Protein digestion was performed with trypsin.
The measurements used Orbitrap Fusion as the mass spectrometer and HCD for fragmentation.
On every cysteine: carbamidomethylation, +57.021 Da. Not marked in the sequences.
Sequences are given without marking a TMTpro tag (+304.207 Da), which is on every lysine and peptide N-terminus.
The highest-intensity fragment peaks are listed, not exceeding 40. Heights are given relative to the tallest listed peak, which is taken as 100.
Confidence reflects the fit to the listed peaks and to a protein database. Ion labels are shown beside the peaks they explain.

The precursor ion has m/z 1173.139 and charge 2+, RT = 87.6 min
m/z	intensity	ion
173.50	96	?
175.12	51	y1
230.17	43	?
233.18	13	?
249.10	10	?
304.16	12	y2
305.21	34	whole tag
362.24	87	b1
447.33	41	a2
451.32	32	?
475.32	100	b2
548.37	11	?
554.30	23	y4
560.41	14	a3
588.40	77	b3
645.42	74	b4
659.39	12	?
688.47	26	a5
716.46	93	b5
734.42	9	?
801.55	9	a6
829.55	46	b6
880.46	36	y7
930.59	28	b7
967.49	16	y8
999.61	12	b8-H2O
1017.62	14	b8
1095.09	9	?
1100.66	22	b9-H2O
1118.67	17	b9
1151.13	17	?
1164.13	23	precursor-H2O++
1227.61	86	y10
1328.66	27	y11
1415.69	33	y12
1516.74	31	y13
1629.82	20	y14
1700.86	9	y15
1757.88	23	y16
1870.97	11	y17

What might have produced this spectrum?
GLLGALTSTPYSPTQHLER
Confidence: 99%

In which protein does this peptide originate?
Fam49b protein (Cyrib, B2GUZ9), residues 106 to 124.

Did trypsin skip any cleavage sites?
None present.

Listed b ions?
b1, b2, b3, b4, b5, b6, b7, b8 and b9.